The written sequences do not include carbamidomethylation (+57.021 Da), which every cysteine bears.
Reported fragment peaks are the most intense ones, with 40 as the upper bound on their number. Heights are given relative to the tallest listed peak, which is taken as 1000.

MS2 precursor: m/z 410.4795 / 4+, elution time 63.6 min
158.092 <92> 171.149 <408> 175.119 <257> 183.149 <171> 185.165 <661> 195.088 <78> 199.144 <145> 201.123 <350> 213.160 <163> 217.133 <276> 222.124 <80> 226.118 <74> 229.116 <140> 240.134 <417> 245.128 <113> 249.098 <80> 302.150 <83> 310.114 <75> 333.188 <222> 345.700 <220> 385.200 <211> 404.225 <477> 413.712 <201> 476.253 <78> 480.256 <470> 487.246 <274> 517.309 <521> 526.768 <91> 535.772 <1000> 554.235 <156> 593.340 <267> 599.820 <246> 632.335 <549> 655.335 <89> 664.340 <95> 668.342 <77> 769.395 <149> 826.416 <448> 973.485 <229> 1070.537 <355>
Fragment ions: y1 175.119; y3 333.188; y4 404.225; y5 517.309; y6 632.335; y7 769.395; y7++ 385.200; y8 826.416; y8++ 413.712; y9 973.485; y9++ 487.246; y10 1070.537; y10++ 535.772; y11++ 599.820; y12++ 664.340; y13+++ 476.253; b2 213.160; y1-NH3 158.092; y10-H2O++ 526.768; y12-H2O++ 655.335; a2 185.165; int VV-CO 171.149; int GH 195.088; int VV 199.144; int VE-CO 201.123; int PF-CO 217.133; int VE 229.116; int PF 245.128; int PFG 302.150; int GHD 310.114; int PFGHD 554.235
Interpretation: IVVEKPFGHDLASAR [99%]
Calculated monoisotopic mass: 1637.8889 Da
Bond coverage: 12 of 14
Neutral mass: 1637.889 Da
Order taken from the database: I1-V2, S13-A14

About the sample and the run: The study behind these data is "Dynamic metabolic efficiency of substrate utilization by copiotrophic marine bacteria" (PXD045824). The study's record names Alteromonas macleodii and Ruegeria pomeroyi DSS-3. The peptides result from digestion with trypsin. Measured on Orbitrap Fusion.